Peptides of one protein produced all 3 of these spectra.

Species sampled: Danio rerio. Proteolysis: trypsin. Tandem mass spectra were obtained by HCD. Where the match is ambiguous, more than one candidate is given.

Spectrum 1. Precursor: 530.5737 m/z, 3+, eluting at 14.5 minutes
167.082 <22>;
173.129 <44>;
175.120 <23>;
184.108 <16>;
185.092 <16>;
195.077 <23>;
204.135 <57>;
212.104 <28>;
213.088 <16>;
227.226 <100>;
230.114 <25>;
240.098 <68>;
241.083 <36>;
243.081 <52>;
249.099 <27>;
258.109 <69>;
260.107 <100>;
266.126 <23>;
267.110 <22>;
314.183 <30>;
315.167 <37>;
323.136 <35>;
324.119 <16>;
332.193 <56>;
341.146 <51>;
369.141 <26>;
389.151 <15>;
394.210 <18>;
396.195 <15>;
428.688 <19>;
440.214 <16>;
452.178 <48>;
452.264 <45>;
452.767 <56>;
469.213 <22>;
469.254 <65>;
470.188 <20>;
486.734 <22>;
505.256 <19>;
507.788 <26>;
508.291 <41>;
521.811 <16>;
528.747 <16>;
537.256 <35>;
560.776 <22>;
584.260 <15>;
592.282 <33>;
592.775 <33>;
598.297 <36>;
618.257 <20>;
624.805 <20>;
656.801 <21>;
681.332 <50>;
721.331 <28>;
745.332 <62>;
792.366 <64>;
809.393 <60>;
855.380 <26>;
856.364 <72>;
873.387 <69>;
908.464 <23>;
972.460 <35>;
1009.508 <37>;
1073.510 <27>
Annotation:
260.107	b2
856.364	y7-NH3
873.387	y7
258.109	internal-QE
240.098	internal-QE-H2O
469.254	y4
745.332	y6
809.393	y7-CH4SO
204.135	y2
332.193	y3
243.081	b2-NH3
681.332	y6-CH4SO
315.167	y3-NH3
1009.508	y9-CH4SO
598.297	y5
537.256	y9++
972.460	y8
592.775	y10-NH3++
592.282	y10-H2O++
314.183	y3-H2O
721.331	y12-NH3++
212.104	internal-QT-H2O
1073.510	y9
249.099	internal-EH-H2O
855.380	y7-H2O
230.114	internal-QT
266.126	internal-HQ
908.464	y8-CH4SO
267.110	internal-EH
486.734	y8++
656.801	y11-H2O++
618.257	b5
505.256	y9-CH4SO++
428.688	y7-NH3++
528.747	y9-NH3++
389.151	b3
Candidate peptides: {"MQEQTVQM[Oxidation]EHQGK": "confident"}

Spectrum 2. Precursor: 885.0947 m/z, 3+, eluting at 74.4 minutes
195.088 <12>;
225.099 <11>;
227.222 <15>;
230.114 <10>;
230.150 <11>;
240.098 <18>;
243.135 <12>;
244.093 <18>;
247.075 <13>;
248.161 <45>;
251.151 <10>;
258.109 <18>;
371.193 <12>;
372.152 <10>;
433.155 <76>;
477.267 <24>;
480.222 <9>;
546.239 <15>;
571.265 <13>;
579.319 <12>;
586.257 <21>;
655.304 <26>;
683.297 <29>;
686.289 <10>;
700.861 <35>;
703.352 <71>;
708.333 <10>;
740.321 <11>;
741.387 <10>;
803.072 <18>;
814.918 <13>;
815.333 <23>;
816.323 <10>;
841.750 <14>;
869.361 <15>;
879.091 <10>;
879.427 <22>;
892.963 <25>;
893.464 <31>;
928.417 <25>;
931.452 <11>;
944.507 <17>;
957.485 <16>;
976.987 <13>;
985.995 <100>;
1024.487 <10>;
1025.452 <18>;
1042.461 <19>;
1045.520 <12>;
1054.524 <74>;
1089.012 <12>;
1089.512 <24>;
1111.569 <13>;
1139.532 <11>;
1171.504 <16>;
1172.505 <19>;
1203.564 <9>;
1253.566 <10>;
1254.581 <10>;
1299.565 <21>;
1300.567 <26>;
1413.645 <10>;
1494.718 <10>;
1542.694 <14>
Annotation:
985.995	y19++
433.155	b3
1054.524	y20++
248.161	y2
700.861	y13++
893.464	y17++ isotope
683.297	b5
655.304	a5
892.963	y17++
477.267	y4
1089.512	b20++ isotope
879.427	prec-NH3+++
244.093	internal-NE
803.072	y22+++
1025.452	b9
944.507	y9
957.485	y18++
546.239	b4
869.361	b7
976.987	y19-H2O++
814.918	y15++
247.075	b2
1089.012	b20++
579.319	y11++
371.193	internal-VAAE
1045.520	y20-H2O++
195.088	internal-HG
230.150	y2-H2O
740.321	b6
1139.532	b21++
879.091	prec-H2O+++
1253.566	b11
1024.487	b19++
251.151	internal-LH
230.114	internal-TQ
1203.564	b22++
Candidate peptides: {"MDWLHGEGVLDNEGRPVAAETQTK": "confident"}

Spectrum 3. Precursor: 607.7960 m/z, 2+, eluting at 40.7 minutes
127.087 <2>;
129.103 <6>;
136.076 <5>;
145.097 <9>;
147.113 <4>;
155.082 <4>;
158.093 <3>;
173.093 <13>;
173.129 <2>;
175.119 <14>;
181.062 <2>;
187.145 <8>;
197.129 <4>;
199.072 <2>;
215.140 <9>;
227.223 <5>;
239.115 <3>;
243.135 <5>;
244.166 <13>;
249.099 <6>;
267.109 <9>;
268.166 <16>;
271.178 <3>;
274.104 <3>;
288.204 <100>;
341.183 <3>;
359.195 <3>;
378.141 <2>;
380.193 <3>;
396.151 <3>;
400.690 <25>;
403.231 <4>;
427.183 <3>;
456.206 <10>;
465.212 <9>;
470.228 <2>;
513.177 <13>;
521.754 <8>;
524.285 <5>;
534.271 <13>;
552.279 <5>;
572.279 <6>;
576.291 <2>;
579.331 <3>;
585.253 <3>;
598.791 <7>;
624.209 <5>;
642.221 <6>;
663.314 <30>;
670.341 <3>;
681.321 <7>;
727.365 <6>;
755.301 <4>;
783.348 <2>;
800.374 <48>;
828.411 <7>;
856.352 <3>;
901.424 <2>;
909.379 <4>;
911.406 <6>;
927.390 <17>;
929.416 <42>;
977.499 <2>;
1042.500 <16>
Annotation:
288.204	y2
800.374	y6
929.416	y7
663.314	y5
400.690	y6++
927.390	b8
1042.500	y8
268.166	b3-H2O
175.119	y1
513.177	internal-HEMD
173.093	b2
534.271	y4
456.206	y7-H2O++
215.140	internal-TI
267.109	internal-EH
145.097	a2
465.212	y7++
521.754	y8++
187.145	internal-TI-CO
681.321	b6
598.791	prec-H2O++
572.279	y9++
911.406	y7-H2O
249.099	internal-EH-H2O
524.285	a5
552.279	b5
243.135	internal-IE
909.379	b8-H2O
155.082	b2-H2O
403.231	y3
197.129	internal-TI-H2O
271.178	y2-NH3
239.115	internal-EH-CO
158.093	y1-NH3
396.151	internal-EHE
380.193	internal-IEH
378.141	internal-EHE-H2O
783.348	y6-NH3
Candidate peptides: {"ATIEHEMDLR": "confident"}

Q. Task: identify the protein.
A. ATPase family AAA domain containing 3 (atad3, Q6NZU8).

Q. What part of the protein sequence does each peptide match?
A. MQEQTVQMEHQGK (74-86), ATIEHEMDLR (166-175), MDWLHGEGVLDNEGRPVAAETQTK (563-586).

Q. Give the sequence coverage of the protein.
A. Of 621 residues, they cover 47 (8%).